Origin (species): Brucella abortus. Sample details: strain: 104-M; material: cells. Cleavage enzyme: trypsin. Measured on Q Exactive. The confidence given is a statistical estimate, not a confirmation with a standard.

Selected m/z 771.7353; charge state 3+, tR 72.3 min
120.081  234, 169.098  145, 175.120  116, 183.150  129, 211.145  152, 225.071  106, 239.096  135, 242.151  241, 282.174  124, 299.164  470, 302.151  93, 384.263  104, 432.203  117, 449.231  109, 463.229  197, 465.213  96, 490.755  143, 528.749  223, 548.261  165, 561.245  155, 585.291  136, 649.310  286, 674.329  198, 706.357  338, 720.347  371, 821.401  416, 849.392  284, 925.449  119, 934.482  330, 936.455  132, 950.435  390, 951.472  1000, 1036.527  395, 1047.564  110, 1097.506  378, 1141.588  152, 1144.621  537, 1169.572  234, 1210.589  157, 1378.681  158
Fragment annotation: 175.120: y(1), 432.203: y(3), 561.245: y(4), 674.329: y(5), 821.401: y(6), 934.482: y(7), 1047.564: y(8), 1144.621: y(9), 951.472: y(15)^2+, 1036.527: y(17)^2+, 242.151: b(2), 925.449: b(8), 463.229: b(8)^2+, 528.749: b(9)^2+, 1169.572: b(10), 585.291: b(10)^2+, 1141.588: a(10), 183.150: internal IP-CO, 211.145: internal IP, 120.081: immonium F
Putative peptide: IQGIPQEHMLPLLFIEC(cam)PR and a sodium ion in place of a proton (+21.982 Da), position not fixed by the fragments
How sure: fairly confident, 90%
Could also be: nothing close
Measured neutral mass: 2312.184 Da